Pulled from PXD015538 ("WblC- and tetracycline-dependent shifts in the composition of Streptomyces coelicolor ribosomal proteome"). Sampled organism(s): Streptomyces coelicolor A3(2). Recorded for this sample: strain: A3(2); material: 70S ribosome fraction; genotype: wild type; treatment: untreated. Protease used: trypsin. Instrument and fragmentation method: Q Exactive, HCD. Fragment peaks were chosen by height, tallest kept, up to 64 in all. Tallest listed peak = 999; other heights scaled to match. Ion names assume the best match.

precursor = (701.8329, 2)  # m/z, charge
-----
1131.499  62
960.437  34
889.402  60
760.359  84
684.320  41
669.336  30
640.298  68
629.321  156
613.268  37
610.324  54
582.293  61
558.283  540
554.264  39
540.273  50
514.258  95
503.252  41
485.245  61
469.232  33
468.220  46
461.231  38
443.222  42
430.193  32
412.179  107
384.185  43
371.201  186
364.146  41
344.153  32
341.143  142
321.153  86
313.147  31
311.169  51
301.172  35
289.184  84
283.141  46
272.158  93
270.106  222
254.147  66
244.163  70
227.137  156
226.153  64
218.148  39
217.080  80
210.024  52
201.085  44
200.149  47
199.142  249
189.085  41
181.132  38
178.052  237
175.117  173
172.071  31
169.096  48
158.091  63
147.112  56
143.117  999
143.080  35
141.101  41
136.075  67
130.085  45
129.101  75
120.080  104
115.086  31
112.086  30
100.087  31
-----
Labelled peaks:
- y1, 147.112
- y2, 218.148
- y3, 289.184
- y5, 461.231
- y6, 558.283
- y7, 629.321
- y8, 760.359
- y9, 889.402
- y10, 960.437
- y12, 1131.499
- b2, 272.158
- b4, 443.222
- b5, 514.258
- y1-H2O, 129.101
- y1-NH3, 130.085
- y6-H2O, 540.273
- b2-H2O, 254.147
- b3-H2O, 311.169
- a1, 143.117
- a2, 244.163
- internal-AA-CO, 115.086
- internal-AP-CO, 141.101
- internal-AA, 143.080
- internal-AP, 169.096
- internal-GN, 172.071
- internal-AE, 201.085
- internal-PGD, 270.106
- internal-APGD, 341.143
- internal-TGNA, 344.153
- internal-PGDAA, 412.179
Best match: [+57.0215]-LTGNAEMAPGDAAK
Assignment confidence: fair
Other possibilities: -